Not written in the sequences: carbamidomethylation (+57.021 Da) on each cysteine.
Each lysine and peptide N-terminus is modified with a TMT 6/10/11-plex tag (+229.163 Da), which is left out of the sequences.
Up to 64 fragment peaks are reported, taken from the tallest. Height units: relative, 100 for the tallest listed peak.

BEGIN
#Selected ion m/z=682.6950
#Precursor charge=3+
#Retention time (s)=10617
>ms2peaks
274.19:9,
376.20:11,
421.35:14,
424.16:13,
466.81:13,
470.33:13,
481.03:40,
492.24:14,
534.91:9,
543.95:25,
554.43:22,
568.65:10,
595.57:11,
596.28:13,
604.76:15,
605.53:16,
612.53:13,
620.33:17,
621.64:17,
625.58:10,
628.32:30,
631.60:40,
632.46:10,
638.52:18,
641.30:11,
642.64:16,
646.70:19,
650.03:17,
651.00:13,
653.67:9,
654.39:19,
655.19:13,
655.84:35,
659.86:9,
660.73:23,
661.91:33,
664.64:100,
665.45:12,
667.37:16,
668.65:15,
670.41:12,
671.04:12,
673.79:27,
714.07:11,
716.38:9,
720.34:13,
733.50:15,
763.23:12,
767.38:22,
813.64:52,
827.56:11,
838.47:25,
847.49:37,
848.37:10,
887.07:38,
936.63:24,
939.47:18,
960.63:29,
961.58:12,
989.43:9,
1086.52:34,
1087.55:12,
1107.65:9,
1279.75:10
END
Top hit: LVYQNIFTAM(ox)QAM(ox)VR
How sure: 0.99
Also possible: none found
PTMs: oxidation on M10 and oxidation on M13
Molecular formula: C88[13C]4H149N22[15N]O25S2
Monoisotopic mass: 2045.0641 Da
From protein: Guanine nucleotide-binding protein subunit alpha-11 (Gna11, P21278)
Species: Mus musculus
Measured neutral mass: 2045.063 Da
Stretches of unproven order: L1-Q4
Assigned peaks: b12²⁺ at 813.64 | b9-H2O²⁺ at 631.60 | b6²⁺ at 481.03 | b13²⁺ at 887.07 | b5 at 847.49 | y9 at 1086.52 | b6 at 960.63 | y9²⁺ at 543.95 | y7 at 838.47 | b14²⁺ at 936.63 | b7²⁺ at 554.43 | y6 at 767.38 | y8 at 939.47 | y5 at 620.33 | b4 at 733.50 | y3 at 421.35 | y4 at 492.24 | y8²⁺ at 470.33 | y9 M+1 at 1087.55 | b6 M+1 at 961.58 | b10²⁺ at 714.07 | b5 M+1 at 848.37 | b9 at 1279.75 | y2 at 274.19 | b7 at 1107.65

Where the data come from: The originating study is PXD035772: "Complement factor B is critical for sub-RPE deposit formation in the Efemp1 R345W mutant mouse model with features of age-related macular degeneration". Sample origin: Mus musculus. The sample was digested using trypsin. MS2 spectra: CID, acquired on Orbitrap Fusion Lumos. MS2 resolution: low (0.5 m/z tolerance).